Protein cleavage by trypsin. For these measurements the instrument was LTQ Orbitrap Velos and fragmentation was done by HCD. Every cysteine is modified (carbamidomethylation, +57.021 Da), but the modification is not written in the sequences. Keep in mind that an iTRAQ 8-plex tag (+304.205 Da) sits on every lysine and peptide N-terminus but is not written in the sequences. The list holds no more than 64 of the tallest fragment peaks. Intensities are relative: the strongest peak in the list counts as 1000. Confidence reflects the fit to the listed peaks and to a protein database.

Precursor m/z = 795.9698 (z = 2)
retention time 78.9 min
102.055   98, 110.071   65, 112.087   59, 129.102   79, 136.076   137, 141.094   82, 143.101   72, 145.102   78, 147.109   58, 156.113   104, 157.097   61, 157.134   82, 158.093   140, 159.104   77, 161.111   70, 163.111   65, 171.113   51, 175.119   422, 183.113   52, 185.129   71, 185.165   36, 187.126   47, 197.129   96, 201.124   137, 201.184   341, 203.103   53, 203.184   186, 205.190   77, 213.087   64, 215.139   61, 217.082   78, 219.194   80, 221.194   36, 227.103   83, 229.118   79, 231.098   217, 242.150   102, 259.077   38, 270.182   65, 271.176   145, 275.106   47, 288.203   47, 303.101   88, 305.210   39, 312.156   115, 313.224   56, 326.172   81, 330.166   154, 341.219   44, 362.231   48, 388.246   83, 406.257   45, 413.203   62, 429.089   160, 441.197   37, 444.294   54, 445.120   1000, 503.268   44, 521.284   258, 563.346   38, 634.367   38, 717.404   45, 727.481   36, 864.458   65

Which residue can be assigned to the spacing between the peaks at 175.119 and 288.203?
Observed difference: 113.084. Matching residue: leucine or isoleucine (L/I). Residue mass: 113.084.

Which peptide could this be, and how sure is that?
TDITEVALGVLR (prob. 0.99)

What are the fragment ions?
102.055 -> imm. E; 112.087 -> imm. R-NH3; 158.093 -> y1-NH3; 175.119 -> y1; 242.150 -> internal ALG; 270.182 -> internal LGV; 271.176 -> y2-NH3; 288.203 -> y2; 305.210 -> whole tag; 312.156 -> internal DIT-H2O; 330.166 -> internal DIT; 341.219 -> internal VALG; 406.257 -> b1; 444.294 -> y4; 503.268 -> b2-H2O; 521.284 -> b2; 634.367 -> b3; 717.404 -> b4-H2O; 727.481 -> y7; 864.458 -> b5

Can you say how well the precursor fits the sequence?
The computed m/z is 795.9720; the error is therefore -2.8 ppm.

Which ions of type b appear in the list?
b1, b2, b3 and b5.

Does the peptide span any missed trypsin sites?
No.

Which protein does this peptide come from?
NADPH:adrenodoxin oxidoreductase, mitochondrial (Fdxr, P56522, Rattus norvegicus), residues 208 to 219.